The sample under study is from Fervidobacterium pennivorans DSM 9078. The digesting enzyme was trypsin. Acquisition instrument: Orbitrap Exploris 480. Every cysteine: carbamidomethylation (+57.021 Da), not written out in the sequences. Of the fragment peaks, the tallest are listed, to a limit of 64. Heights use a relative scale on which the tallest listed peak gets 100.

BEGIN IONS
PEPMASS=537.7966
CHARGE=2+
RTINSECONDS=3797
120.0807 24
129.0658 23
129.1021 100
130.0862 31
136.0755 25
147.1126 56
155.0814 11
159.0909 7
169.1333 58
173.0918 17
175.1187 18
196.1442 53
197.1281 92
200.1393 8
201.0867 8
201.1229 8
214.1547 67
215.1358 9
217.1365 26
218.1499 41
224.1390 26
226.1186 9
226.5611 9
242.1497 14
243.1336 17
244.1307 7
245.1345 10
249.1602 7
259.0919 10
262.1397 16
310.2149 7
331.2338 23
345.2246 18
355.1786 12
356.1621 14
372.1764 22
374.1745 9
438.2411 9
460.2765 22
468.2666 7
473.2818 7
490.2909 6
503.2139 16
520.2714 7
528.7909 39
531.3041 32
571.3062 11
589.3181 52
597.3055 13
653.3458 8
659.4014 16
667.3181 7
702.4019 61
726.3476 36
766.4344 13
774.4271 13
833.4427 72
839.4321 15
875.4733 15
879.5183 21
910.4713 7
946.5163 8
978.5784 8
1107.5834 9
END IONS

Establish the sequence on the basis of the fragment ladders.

At charge 2+, a precursor m/z of 537.7966 gives a neutral mass of 1073.579 Da.

Take water plus a proton (19.018) as the start and read the y series from the C-terminus:
y1 147.1126: +128.0948 = K
y2 218.1499: +71.0373 = A
y3 331.2338: +113.0839 = L/I
y4 460.2765: +129.0427 = E
y5 589.3181: +129.0416 = E
y6 702.4019: +113.0838 = L/I
y7 833.4427: +131.0408 = M
Subtracting the last y ion from MH+: 241.14 = perhaps L/I + Q (order unknown)

From these steps alone: [241.14]MLEELAK. Each L may be isoleucine.

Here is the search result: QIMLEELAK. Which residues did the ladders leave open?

The gap of 241.14 is QI, calculated 241.143.
Whole peptide: calculated 1073.579 Da, measured 1073.579.

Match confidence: secure
Ion assignments:
mz,ion
147.1126,y1
218.1499,y2
331.2338,y3
460.2765,y4
589.3181,y5
702.4019,y6
833.4427,y7
242.1497,b2
129.1021,y1-H2O
130.0862,y1-NH3
200.1393,y2-H2O
201.1229,y2-NH3
571.3062,y5-H2O
224.1390,b2-H2O
355.1786,b3-H2O
356.1621,b3-NH3
468.2666,b4-H2O
597.3055,b5-H2O
726.3476,b6-H2O
839.4321,b7-H2O
910.4713,b8-H2O
214.1547,a2
528.7909,parent-H2O^2+
243.1336,int LE
259.0919,int EE
372.1764,int LEE
374.1745,int MLE
503.2139,int MLEE